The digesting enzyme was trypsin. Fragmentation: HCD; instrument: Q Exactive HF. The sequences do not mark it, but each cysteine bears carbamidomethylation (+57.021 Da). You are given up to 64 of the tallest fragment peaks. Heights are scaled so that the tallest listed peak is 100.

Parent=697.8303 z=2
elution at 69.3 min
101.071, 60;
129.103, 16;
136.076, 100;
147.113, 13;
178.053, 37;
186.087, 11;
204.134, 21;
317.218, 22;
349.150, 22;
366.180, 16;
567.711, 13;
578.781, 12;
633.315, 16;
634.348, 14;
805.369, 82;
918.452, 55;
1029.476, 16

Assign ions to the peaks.
y1+ +K 147.113, y2+ +G 204.134, y3+ +L 317.218, y6+ +NSD 633.315, y8+ +GD 805.369, y9+ +L 918.452, b3+ +YGQ 349.150, y1-H2O+ 129.103, y10-NH3+ 1029.476, y11-H2O++ 578.781, internal GQ 186.087, immonium Q 101.071, immonium Y 136.076

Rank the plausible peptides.
- YGQQLGDNSDLGK (prob. 0.99)

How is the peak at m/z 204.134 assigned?
m/z 204.134 = y2+; the last 2 residues (GK), charge 1+.